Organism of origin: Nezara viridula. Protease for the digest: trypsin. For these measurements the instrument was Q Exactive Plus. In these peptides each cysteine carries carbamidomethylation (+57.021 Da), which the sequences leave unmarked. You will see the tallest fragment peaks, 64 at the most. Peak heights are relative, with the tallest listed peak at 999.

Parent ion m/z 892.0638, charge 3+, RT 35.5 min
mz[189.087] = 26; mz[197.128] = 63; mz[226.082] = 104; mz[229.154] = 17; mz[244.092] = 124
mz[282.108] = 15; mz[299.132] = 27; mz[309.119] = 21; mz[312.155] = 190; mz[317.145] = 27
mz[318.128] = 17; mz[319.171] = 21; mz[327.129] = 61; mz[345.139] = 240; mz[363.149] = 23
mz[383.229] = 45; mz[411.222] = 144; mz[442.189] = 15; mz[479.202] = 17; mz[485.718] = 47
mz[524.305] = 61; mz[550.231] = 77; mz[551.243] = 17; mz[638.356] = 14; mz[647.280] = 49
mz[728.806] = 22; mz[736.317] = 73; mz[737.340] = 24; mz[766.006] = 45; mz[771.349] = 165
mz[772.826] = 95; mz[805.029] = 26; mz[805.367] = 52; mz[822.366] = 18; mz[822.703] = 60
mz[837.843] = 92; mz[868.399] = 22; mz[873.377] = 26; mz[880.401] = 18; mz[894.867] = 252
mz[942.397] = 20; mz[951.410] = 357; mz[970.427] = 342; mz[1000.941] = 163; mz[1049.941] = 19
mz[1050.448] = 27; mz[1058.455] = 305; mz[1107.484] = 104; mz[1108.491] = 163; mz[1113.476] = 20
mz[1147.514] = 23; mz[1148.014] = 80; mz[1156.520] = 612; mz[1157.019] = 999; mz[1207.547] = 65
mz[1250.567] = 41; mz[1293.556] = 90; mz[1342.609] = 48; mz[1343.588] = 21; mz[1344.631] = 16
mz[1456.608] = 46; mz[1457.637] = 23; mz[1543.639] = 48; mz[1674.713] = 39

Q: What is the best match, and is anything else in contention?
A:
1. SSSTPVDVINMSYGEHPHWACSGR: firm

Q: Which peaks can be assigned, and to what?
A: {"y3": 319.171, "y4": 479.202, "y5": 550.231, "y6": 736.317, "y7": 873.377, "y8": 970.427, "y8(2+)": 485.718, "y9": 1107.484, "y11": 1293.556, "y11(2+)": 647.280, "y12": 1456.608, "y12(2+)": 728.806, "y13": 1543.639, "y14(2+)": 837.843, "y15(2+)": 894.867, "y16(2+)": 951.410, "y17(2+)": 1000.941, "y18(2+)": 1058.455, "y20(2+)": 1156.520, "y21(3+)": 805.029, "y22(2+)": 1250.567, "b4": 363.149, "y16-H2O(2+)": 942.397, "y18-NH3(2+)": 1049.941, "y20-H2O(2+)": 1147.514, "y20-NH3(2+)": 1148.014, "b3-H2O": 244.092, "b4-H2O": 345.139, "b5-H2O": 442.189, "internal ST": 189.087, "internal PV": 197.128, "internal PVD": 312.155, "internal PVDV": 411.222, "internal PVDVI": 524.305, "y21(3+) isotope": 805.367, "y18-NH3(2+) isotope": 1050.448, "y20(2+) isotope": 1157.019}